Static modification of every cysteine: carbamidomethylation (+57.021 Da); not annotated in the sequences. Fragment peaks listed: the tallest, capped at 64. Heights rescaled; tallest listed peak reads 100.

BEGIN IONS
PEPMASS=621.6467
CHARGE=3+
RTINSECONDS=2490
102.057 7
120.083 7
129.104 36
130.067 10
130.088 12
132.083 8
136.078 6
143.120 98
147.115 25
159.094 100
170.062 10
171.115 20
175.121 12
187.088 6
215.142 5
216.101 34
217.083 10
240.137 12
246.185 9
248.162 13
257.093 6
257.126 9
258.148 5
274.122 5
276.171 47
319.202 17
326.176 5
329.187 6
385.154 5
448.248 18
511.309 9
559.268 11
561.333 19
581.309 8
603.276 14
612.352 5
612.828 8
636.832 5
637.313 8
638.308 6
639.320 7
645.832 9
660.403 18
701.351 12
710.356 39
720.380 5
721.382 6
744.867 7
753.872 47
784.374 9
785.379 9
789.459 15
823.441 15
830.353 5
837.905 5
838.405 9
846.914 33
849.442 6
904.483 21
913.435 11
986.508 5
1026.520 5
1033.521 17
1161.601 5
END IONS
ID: GIWSEEKEN[Deamidated]EVIEATK (confidence 99%)
PTMs: deamidation on N9; Molecular formula: C81H127N19O31; Monoisotopic mass: 1861.8945 Da; Error: +12.7 ppm; Explained intensity: 65%; Protein's organism: Carnobacterium maltaromaticum; Precursor neutral mass: 1861.918 Da
Assigned peaks:
ion	m/z
immonium E	102.057
y1-18	129.104
y1-17	130.088
a2	143.120
y1	147.115
immonium W	159.094
b2	171.115
SE internal	217.083
EK-18 internal	240.137
y2	248.162
EK internal	258.148
WS internal	274.122
y3	319.202
y4	448.248
y5	561.333
y10^2	581.309
y11-18^2	636.832
y11-17^2	637.313
y11^2	645.832
y6	660.403
y12-18^2	701.351
y12^2	710.356
y13-18^2	744.867
y13^2	753.872
y14-18^2	837.905
y14-17^2	838.405
y14^2	846.914
y8	904.483
y9	1033.521

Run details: Sample details: material: bacterial cells; medium: meat simulation medium; time: exponential growth phase. Enzyme used for proteolysis: trypsin. The fragmentation method was HCD, and the measurements were made on Q Exactive HF-X.